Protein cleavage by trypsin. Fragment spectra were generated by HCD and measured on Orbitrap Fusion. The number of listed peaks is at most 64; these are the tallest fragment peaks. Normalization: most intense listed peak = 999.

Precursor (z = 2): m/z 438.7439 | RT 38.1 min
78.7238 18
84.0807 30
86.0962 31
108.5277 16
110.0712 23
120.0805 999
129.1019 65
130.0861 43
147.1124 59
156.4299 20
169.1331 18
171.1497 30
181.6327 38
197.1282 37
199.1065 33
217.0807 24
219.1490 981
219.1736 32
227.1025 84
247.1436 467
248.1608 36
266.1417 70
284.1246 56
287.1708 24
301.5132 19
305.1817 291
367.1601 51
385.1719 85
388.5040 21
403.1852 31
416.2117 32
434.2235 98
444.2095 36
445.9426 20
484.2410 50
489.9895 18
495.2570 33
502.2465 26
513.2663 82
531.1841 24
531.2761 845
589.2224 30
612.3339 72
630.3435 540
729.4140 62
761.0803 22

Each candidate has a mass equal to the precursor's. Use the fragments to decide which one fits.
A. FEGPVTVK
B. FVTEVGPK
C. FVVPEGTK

Best fit: C
The b and y ion matches total 2 for A, 4 for B and 9 for C.

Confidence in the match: 0.99
Peaks accounted for: 147.1124 y1, 248.1608 y2, 305.1817 y3, 434.2235 y4, 531.2761 y5, 266.1417 y5^2, 630.3435 y6, 729.4140 y7, 247.1436 b2, 129.1019 y1-H2O, 130.0861 y1-NH3, 287.1708 y3-H2O, 416.2117 y4-H2O, 513.2663 y5-H2O, 612.3339 y6-H2O, 219.1490 a2, 169.1331 internal VP-CO, 197.1282 internal VP, 199.1065 internal PE-CO, 227.1025 internal PE, 284.1246 internal PEG, 385.1719 internal PEGT, 84.0807 imm K-NH3, 120.0805 imm F